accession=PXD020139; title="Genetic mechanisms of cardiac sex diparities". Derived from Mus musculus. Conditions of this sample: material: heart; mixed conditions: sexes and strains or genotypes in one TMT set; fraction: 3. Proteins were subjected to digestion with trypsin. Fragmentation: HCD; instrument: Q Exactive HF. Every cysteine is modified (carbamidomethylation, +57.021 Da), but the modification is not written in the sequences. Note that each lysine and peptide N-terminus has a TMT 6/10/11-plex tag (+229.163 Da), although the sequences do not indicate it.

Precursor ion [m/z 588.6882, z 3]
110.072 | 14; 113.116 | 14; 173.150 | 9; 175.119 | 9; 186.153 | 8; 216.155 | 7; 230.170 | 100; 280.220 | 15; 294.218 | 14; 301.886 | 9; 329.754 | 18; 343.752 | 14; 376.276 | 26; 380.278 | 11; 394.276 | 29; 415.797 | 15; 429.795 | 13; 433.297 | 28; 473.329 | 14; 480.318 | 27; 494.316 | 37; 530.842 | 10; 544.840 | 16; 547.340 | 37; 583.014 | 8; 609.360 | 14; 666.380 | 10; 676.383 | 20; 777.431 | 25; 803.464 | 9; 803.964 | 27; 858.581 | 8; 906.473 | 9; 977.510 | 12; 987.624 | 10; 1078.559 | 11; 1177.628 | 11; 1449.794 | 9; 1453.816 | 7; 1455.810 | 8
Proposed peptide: KVTAETENGK
Assignment confidence: 99%
Mods: only the fixed ones
Theoretical neutral mass: 1763.0397 Da
Error: +1.7 ppm
Cleavages seen: 9 of 9
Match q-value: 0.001
Peptide ends: one end was not made by the enzyme
Residues the ladder does not order: none
Interpreted peaks: intact tag (230.170); b1++ (294.218); b2++ (343.752); y1 (376.276); b3++ (394.276); b4++ (429.795); y2 (433.297); b5++ (494.316); b6++ (544.840); y3 (547.340); p-NH3+++ (583.014); b7++ (609.360); b8++ (666.380); y4 (676.383); y5 (777.431); b4 (858.581); y6 (906.473); y7 (977.510); b5 (987.624); y8 (1078.559); y9 (1177.628)